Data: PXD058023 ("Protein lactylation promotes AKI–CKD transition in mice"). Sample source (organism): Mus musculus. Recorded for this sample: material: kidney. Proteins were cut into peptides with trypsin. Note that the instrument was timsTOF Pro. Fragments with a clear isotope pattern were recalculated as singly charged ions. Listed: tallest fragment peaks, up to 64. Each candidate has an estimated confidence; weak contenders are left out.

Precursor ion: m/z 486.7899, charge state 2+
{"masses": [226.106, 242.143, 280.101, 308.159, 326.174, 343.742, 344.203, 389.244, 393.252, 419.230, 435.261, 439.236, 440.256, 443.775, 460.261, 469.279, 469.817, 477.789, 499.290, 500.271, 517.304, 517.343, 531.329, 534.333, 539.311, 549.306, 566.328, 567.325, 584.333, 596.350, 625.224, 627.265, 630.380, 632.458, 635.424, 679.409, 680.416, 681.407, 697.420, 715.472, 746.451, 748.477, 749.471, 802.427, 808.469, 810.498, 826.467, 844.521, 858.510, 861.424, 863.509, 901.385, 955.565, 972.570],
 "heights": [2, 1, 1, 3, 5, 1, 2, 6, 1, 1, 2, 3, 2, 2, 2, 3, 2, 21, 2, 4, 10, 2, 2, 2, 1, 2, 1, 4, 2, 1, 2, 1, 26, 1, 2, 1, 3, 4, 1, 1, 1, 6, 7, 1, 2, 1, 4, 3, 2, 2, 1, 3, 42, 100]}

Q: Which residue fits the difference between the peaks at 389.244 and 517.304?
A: The residue mass of glutamine (Q) is 128.059, which matches the gap of 128.060.

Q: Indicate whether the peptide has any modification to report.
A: Yes, it carries hydroxyisobutyrylation on K2.

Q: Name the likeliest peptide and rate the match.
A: QK[hydroxyisobutyryl]LQLEK
Probability correct: 0.90

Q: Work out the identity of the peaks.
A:
mz,ion
972.57,precursor
630.38,y(5)
477.79,precursor-H2O^2+
517.30,y(4)
389.24,y(3)
326.17,b(2)-NH3
826.47,b(6)
500.27,y(4)-NH3
567.33,b(4)-NH3
844.52,y(6)
499.29,y(4)-H2O
584.33,b(4)
808.47,b(6)-H2O
697.42,b(5)
566.33,b(4)-H2O
679.41,b(5)-H2O

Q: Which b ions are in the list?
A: b4, b5 and b6.

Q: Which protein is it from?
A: Myosin-10 (Myh10, Q61879), residues 967 to 973; number of other genes with the same peptide: 3.

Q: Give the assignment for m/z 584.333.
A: The signal at m/z 584.333 is annotated b(4): the first 4 residues (QKLQ), charge 1+.